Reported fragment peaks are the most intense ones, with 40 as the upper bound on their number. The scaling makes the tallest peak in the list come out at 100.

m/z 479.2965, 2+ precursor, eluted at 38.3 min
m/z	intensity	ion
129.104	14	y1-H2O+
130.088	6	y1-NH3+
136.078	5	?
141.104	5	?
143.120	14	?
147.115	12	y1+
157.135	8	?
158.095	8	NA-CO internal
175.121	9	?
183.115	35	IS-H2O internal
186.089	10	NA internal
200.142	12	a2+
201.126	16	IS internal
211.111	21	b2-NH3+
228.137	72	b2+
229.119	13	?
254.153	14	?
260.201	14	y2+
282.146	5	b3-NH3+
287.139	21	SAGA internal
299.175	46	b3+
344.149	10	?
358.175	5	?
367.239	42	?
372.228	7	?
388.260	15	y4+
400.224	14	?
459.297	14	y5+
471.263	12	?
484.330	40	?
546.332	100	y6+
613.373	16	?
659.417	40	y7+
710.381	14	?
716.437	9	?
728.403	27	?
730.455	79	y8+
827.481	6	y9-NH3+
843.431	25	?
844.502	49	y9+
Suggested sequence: INAISAGAIK, near certain
Calculated monoisotopic mass: 956.5655 Da
Precursor error: +13.5 ppm
Share of listed intensity explained: 67%
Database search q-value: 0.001
Source protein: Enoyl-[acyl-carrier-protein] reductase [NADH] (fabI, A0A2R7ZUC7)
Position in protein: 182-191
Protein's organism: Carnobacterium divergens
Precursor neutral mass: 956.578 Da
Stretches of unproven order: G7-A8

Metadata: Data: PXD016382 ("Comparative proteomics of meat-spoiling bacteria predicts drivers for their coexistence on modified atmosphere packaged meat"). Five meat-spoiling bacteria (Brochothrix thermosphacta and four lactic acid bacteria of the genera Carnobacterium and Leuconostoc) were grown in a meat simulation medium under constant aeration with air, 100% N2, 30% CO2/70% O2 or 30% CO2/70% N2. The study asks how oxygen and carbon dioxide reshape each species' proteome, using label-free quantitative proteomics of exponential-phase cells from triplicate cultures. Conditions of this sample: material: bacterial cells; medium: meat simulation medium; time: exponential growth phase. Enzymatic digestion was performed using trypsin. The fragmentation method was HCD, and the measurements were made on Q Exactive HF-X.